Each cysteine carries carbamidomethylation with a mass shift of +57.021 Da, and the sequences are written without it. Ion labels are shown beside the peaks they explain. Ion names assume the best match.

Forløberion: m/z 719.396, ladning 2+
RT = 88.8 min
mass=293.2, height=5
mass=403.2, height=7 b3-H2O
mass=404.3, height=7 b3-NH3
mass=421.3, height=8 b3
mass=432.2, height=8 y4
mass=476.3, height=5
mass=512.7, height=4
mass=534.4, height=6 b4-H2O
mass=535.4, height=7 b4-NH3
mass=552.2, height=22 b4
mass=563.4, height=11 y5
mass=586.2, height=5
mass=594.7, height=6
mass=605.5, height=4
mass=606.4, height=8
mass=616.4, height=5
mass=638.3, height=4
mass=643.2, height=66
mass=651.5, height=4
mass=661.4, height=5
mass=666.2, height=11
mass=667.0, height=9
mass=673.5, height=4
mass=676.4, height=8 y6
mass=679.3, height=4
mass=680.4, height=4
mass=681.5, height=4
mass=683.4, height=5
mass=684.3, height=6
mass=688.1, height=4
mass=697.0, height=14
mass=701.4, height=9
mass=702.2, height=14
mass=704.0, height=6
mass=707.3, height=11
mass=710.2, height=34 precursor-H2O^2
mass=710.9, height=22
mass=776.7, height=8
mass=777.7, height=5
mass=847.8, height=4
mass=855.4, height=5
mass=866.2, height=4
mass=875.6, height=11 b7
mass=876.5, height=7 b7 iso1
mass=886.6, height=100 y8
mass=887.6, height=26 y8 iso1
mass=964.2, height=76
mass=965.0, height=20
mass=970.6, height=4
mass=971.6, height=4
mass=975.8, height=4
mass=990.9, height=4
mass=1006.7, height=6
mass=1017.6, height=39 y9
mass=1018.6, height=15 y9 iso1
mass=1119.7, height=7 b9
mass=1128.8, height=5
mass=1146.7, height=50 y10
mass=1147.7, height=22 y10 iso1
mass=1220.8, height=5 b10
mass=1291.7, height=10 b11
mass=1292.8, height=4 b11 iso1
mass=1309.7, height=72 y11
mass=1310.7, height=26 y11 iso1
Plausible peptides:
  KYEMPIIMLTAK 99%
Modifications: none; Chemical formula: C66H112N14O17S2; Intensity explained: 56%; Bonds covered: 10 of 11; From protein: Transcriptional regulatory protein WalR (walR, A6QD57); Neutral mass: 1436.777 Da

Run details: The sample was taken from Staphylococcus aureus subsp. aureus str. Newman. The sample: strain: Newman; material: cells; medium: chemically defined medium without methionine; treatment: methionine addition after methionine deprivation; dose: 10 mM methionine; time: 240 min after methionine addition; method: Orbitrap Elite, label-free. Proteins were subjected to digestion with trypsin. Ion dissociation was performed by CID. Fragment masses are of low resolution, good to about 0.5 m/z.